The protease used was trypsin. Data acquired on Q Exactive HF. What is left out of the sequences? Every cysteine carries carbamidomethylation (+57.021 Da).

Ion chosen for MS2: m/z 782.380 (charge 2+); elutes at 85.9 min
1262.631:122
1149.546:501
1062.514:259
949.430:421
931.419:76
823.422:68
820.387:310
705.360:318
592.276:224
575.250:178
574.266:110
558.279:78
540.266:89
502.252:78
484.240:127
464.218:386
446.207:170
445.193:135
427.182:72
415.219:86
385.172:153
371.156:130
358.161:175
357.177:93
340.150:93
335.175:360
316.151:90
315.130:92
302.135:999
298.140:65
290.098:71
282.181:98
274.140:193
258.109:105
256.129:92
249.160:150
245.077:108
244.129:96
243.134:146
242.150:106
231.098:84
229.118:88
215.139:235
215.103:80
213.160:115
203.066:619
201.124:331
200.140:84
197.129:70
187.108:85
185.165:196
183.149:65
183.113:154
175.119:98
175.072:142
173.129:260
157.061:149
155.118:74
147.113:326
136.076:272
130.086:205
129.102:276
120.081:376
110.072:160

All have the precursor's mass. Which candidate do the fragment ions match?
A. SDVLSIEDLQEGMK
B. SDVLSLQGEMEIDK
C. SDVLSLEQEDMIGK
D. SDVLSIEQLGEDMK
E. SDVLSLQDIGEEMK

The answer is A, SDVLSIEDLQEGMK.

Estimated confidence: very strong
Fragment ions: b3 at 302.135, b2 at 203.066, y10 at 1149.546, y8 at 949.430, y4 at 464.218, y3 at 335.175, internal LS at 201.124, y1 at 147.113, y6 at 705.360, y7 at 820.387, y1-H2O at 129.102, internal LS-CO at 173.129, y9 at 1062.514, internal IE-CO at 215.139, y5 at 592.276, y1-NH3 at 130.086, internal VL-CO at 185.165, a3 at 274.140, y5-NH3 at 575.250, internal IED at 358.161, y4-H2O at 446.207, internal LS-H2O at 183.113, internal IE at 243.134, a2 at 175.072, internal SIED at 445.193, b5-H2O at 484.240, y11 at 1262.631, internal VL at 213.160, y5-H2O at 574.266, internal ED at 245.077, internal LQ at 242.150, internal QE at 258.109, internal DLQ at 357.177, internal IED-H2O at 340.150, internal QEG at 315.130, internal DL at 229.118, b4 at 415.219, internal DV-CO at 187.108, internal DV at 215.103, b5 at 502.252, y8-H2O at 931.419